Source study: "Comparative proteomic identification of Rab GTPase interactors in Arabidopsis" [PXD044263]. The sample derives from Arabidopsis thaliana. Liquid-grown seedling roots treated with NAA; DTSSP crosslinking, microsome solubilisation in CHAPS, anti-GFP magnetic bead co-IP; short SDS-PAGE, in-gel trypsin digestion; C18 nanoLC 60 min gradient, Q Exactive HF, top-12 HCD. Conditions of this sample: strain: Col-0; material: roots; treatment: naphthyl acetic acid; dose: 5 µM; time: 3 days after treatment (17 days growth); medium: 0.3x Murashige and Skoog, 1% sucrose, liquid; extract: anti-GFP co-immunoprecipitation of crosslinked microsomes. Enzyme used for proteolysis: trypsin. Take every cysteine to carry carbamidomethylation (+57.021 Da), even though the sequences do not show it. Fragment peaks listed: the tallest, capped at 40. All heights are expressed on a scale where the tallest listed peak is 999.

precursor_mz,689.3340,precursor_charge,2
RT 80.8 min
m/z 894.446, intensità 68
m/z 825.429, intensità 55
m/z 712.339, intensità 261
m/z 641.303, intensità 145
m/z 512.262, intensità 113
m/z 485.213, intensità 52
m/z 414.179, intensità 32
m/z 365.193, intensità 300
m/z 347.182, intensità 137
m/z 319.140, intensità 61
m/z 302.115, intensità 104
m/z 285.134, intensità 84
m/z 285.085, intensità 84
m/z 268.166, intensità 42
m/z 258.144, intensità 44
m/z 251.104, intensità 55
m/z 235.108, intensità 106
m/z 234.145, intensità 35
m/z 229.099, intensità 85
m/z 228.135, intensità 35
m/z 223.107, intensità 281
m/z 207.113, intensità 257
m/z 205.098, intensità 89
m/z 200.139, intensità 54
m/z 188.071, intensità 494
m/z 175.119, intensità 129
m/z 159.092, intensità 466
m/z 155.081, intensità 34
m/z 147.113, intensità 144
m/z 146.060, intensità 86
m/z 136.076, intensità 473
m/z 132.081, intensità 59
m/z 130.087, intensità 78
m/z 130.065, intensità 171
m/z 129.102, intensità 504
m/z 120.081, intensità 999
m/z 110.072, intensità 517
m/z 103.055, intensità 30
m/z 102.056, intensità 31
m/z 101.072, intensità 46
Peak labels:
y1 205.098
y2 319.140
b2 228.135
b3 365.193
b4 512.262
b5 641.303
b6 712.339
b7 825.429
y2-NH3 302.115
b3-H2O 347.182
b8-H2O 894.446
a2 200.139
int SF-CO 207.113
int SF 235.108
int HF 285.134
int HFE 414.179
int HFEA 485.213
immonium E 102.056
immonium H 110.072
immonium F 120.081
immonium W 159.092
Possible sequences:
#1 NLHFEAISFNW 0.99
PTMs: none
Chemical formula: C66H88N16O17
Monoisotopic mass: 1376.6513 Da
Explained intensity: 58%
Cleavages seen: 8 of 10
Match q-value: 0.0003
Neutral mass: 1376.653 Da